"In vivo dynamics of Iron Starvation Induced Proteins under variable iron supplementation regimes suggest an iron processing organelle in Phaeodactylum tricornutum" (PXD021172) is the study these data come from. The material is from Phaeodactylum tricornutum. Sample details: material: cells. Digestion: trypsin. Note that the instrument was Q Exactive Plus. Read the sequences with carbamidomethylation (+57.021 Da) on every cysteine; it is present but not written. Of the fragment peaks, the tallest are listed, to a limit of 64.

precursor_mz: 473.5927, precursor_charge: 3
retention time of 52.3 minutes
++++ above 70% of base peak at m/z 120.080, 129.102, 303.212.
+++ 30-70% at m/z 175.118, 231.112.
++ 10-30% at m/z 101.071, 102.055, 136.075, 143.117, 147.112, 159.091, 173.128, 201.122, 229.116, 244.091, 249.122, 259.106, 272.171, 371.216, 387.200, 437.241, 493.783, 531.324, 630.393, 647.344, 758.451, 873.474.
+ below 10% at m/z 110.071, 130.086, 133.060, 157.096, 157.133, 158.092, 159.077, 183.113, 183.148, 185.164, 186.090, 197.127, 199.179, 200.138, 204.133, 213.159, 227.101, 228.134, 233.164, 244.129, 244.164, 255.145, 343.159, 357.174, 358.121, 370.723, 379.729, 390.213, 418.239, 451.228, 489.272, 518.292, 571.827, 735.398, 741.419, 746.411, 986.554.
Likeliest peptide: EFGVIDQVLDKR (confidence 99%)
Calculated monoisotopic mass: 1417.7565 Da; Precursor mass error: -0.2 ppm; Matched intensity: 69%; Cleavages seen: 9 of 11; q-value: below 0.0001; Protein match: ATP-dependent Clp protease proteolytic subunit (PTTT1_LOCUS43052, A0A8J9TVL0); Stretches of unproven order: E1-F2, G3-V4
Annotation:
101.071  imm(Q)
102.055  a(1)
120.080  imm(F)
129.102  int(GV-CO)
157.096  int(GV)
158.092  y(1)-NH3
175.118  y(1)
185.164  int(VI-CO)
200.138  int(QV-CO)
201.122  int(ID-CO)
213.159  int(VI)
228.134  int(QV)
229.116  int(ID)
244.091  int(DQ)
244.129  int(DK)
249.122  a(2)
259.106  b(2)-H2O
303.212  y(2)
343.159  int(DQV)
357.174  int(IDQ)
370.723  y(6)-H2O++
371.216  y(6)-NH3++
379.729  y(6)++
418.239  y(3)
437.241  y(7)++
493.783  y(8)++
531.324  y(4)
571.827  y(10)++
630.393  y(5)
741.419  y(6)-NH3
758.451  y(6)
873.474  y(7)
986.554  y(8)